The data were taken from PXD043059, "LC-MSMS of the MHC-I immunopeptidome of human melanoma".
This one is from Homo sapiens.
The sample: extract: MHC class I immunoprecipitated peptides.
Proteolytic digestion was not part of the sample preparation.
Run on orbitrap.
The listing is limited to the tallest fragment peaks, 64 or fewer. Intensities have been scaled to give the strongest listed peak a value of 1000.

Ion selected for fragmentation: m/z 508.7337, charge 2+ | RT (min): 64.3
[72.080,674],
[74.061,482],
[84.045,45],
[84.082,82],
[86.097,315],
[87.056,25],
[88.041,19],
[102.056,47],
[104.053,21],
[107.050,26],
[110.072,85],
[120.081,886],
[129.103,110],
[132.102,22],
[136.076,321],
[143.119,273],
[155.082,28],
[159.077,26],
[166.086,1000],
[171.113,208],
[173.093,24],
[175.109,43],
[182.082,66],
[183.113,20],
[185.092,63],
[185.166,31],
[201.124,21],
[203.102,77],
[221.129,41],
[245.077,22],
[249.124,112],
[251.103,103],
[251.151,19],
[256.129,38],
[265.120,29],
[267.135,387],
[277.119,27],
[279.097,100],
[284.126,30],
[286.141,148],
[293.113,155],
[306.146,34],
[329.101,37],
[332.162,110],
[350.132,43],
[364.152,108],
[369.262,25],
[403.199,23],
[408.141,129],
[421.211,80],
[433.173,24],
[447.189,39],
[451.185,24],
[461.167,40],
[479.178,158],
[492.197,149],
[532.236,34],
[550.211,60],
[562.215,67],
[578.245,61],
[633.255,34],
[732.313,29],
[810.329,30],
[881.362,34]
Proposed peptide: VADYEATTF (99%)
Mods: none; Molecular formula: C46H65N9O17; Calculated monoisotopic mass: 1015.4498 Da; Intensity explained: 76%; Backbone bonds with an ion: 5 of 8; Protein match: Translocon-associated protein subunit gamma (SSR3, Q9UNL2); Location: 128-136; Protein's organism: Homo sapiens; Measured neutral mass: 1015.453 Da
Assignments:
72.08  V immonium
74.06  T immonium
84.05  E-H2O immonium
88.04  D immonium
102.06  E immonium
120.08  F immonium
136.08  Y immonium
143.12  a2
155.08  internal AT-H2O
166.09  y1
171.11  b2
173.09  internal AT
175.11  internal TT-CO
185.09  internal TT-H2O
203.10  internal TT
249.12  y2-H2O
251.10  internal DY-CO
265.12  internal YE-CO
267.14  y2
279.10  internal DY
286.14  b3
293.11  internal YE
364.15  internal YEA
408.14  internal DYE
421.21  y4-H2O
479.18  internal ADYE
578.25  b5